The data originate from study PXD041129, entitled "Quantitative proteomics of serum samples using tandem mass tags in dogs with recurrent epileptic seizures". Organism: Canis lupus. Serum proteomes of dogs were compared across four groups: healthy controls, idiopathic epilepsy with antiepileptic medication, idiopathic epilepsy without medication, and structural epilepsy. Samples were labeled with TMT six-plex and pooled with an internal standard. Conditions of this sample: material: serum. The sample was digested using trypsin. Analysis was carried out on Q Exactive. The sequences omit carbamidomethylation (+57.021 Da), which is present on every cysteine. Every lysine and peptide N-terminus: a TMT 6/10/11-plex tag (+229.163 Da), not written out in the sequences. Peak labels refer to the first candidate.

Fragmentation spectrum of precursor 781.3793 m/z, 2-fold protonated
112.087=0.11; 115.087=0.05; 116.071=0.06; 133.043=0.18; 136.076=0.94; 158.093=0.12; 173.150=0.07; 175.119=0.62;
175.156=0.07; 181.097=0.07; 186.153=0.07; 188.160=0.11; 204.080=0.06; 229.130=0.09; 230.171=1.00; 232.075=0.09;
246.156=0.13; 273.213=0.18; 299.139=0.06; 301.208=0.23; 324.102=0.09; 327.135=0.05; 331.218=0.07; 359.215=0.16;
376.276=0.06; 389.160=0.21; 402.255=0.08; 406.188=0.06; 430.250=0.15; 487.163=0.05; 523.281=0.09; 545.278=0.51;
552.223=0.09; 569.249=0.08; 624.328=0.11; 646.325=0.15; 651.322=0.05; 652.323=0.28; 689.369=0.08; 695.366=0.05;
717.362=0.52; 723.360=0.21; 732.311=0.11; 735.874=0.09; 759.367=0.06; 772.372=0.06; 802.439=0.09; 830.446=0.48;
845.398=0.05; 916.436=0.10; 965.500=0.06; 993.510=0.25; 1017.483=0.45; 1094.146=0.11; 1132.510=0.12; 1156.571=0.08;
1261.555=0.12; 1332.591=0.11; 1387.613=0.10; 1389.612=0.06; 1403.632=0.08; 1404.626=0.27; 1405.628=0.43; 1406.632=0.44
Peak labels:
ion	m/z
intact tag	230.171
imm Y	136.076
y1	175.119
b5	717.362
b3	545.278
b6	830.446
y8	1017.483
b7	993.510
b1	301.208
y3-NH3	389.160
imm C(cam)	133.043
a1	273.213
b4	646.325
b2	430.250
y2	246.156
y1-NH3	158.093
y9	1132.510
y10	1261.555
y5	732.311
imm R-NH3	112.087
y7	916.436
int. YC	324.102
y2-NH3	229.130
y4-NH3	552.223
int. CA	232.075
b8	1156.571
a5	689.369
a2	402.255
y4	569.249
int. CA-CO	204.080
y3	406.188
int. YY-CO	299.139
precursor-H2O²⁺	772.372
y6	845.398
int. YY	327.135
int. YYC	487.163
Leading candidate: AEDTALYYCAR
How sure: 80%
Competing matches: AEDTAIYYCAR (prob. 20%)
These differ only by I and L, which have the same mass.